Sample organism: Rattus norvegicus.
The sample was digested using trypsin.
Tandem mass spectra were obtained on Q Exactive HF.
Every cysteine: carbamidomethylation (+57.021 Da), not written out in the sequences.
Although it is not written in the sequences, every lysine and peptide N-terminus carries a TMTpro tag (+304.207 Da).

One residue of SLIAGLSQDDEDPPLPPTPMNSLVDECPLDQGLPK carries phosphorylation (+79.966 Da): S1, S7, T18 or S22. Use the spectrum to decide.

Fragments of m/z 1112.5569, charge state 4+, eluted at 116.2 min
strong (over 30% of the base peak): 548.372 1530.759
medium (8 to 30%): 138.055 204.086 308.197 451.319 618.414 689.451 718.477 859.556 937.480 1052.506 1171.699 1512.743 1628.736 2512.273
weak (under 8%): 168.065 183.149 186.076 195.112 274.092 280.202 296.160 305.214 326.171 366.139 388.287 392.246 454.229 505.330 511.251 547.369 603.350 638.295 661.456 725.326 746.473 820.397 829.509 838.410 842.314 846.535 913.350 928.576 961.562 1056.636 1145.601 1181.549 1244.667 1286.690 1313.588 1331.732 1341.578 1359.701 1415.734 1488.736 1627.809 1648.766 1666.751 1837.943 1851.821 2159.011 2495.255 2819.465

What is seen for b3 at 618.414, b4 at 689.451 and b6 at 859.556 fits S7 and does not fit S1. b12 at 1628.736, y20 at 2512.273 and y23 at 2819.465 will fit S7 but will not fit T18. b12 at 1628.736, y20 at 2512.273 and y23 at 2819.465 can be matched with the modification on S7, but not with it on S22. The modification lies on S7, hence SLIAGLS[Phospho]QDDEDPPLPPTPMNSLVDECPLDQGLPK.

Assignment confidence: 99%
Assigned peaks: 451.319 y1; 548.372 y2; 661.456 y3; 718.477 y4; 846.535 y5; 961.562 y6; 1171.699 y8; 1331.732 y9; 2512.273 y20; 2819.465 y23; 392.246 b1; 505.330 b2; 618.414 b3; 689.451 b4; 746.473 b5; 859.556 b6; 1628.736 b12; 829.509 y5-NH3; 2495.255 y20-NH3; 928.576 b7-H3PO4; 1056.636 b8-H3PO4; 1286.690 b10-H3PO4; 1415.734 b11-H3PO4; 1530.759 b12-H3PO4; 1627.809 b13-H3PO4; 1837.943 b15-H3PO4; 195.112 int. PP; 296.160 int. PPT; 308.197 int. PPL; 326.171 int. PLD; 454.229 int. PLDQ; 511.251 int. PLDQG; 603.350 int. PPLPPT; 638.295 int. PPTPMN; 305.214 whole tag